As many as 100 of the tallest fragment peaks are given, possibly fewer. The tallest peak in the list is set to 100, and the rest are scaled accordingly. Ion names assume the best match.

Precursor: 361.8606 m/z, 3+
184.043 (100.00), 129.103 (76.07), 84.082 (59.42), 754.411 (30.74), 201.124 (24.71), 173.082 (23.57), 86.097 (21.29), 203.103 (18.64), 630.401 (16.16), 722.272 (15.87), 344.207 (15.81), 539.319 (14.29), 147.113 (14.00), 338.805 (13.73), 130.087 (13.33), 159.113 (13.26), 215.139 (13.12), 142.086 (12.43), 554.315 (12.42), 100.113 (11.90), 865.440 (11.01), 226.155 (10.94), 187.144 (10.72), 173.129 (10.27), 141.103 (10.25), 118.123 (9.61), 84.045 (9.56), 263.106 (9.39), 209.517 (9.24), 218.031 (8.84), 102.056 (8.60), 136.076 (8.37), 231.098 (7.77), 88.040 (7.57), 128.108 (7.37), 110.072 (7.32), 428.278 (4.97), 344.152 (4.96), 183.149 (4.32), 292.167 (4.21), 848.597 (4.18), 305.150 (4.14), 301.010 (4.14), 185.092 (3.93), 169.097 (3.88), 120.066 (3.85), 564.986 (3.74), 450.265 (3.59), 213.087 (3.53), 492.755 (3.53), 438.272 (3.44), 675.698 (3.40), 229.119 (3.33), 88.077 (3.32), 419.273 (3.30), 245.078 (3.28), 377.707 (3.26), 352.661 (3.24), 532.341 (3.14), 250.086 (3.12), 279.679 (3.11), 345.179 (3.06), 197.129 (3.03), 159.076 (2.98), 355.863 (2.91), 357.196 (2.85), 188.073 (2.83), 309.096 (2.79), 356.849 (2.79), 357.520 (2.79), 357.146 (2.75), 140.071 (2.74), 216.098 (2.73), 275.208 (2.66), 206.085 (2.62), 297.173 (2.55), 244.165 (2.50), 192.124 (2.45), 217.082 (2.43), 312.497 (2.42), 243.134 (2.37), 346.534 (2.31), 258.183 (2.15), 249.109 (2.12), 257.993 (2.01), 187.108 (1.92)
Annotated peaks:
147.113,y1 +K
275.208,y2 +K
438.272,y3 +Y
539.319,y4 +T
754.411,y6 +SQ
377.707,y6(2+)
492.755,y8(2+) +TE
201.124,b2 +VT
129.103,y1-H2O
130.087,y1-NH3
258.183,y2-NH3
865.440,y7-H2O
173.129,a2
84.045,imm(E-H2O)
84.082,imm(K-NH3)
102.056,imm(E)
136.076,imm(Y)
Call: VTESQTYKK [firm, 99%]
Modifications: none | Elemental formula: C47H78N12O17 | Monoisotopic mass: 1082.5608 Da | Mass error: -0.8 ppm | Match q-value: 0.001 | Neutral mass: 1082.560 Da | Order not shown by the fragments: S4-Q5

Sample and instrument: Sample species: Homo sapiens. Sample conditions: material: lung tumor tissue; clinical group: non-small cell lung carcinoma; extract: MHC class I immunoprecipitation (W6/32), eluted peptides. There was no protease digestion in this experiment. Instrument for these spectra: orbitrap.